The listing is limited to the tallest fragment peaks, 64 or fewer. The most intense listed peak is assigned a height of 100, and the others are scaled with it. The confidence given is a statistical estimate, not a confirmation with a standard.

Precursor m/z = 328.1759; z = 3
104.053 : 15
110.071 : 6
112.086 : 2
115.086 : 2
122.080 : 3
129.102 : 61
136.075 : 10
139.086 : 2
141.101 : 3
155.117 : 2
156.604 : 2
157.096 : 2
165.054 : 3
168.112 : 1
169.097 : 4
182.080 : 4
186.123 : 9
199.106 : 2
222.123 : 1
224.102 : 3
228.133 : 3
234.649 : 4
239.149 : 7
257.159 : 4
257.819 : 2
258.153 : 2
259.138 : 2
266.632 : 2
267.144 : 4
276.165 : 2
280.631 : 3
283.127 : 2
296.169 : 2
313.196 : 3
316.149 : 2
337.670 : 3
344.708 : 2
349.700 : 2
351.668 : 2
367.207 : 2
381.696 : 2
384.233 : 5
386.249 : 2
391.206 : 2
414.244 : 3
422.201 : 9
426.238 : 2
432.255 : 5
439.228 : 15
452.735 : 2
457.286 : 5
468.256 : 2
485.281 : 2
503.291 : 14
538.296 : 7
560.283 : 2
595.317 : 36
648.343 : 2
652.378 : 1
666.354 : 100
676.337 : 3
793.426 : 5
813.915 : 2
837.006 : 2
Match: MGKAGVRTY
Probability: 99%
Mods: none; Monoisotopic mass: 981.5066 Da; Backbone bonds with an ion: 7 of 8; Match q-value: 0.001; Precursor neutral mass: 981.506 Da; Residues the ladder does not order: G2-K3
Annotated peaks: 182.08 y1+ +Y, 283.13 y2+ +T, 439.23 y3+ +R, 538.30 y4+ +V, 595.32 y5+ +G, 666.35 y6+ +A, 426.24 y8++ +GK, 422.20 y3-NH3+, 648.34 y6-H2O+, 129.10 int GV-CO, 157.10 int GV, 186.12 int GK, 228.13 int AGV, 257.16 int GKA, 258.15 int RT, 313.20 int GVR, 384.23 int AGVR, 414.24 int GVRT, 104.05 imm(M), 112.09 imm(R-NH3), 136.08 imm(Y)

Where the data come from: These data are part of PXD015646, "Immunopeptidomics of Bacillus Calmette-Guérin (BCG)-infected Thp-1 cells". No enzymatic digestion preceded the measurement of these peptides. The instrument in this experiment was Orbitrap Fusion Lumos.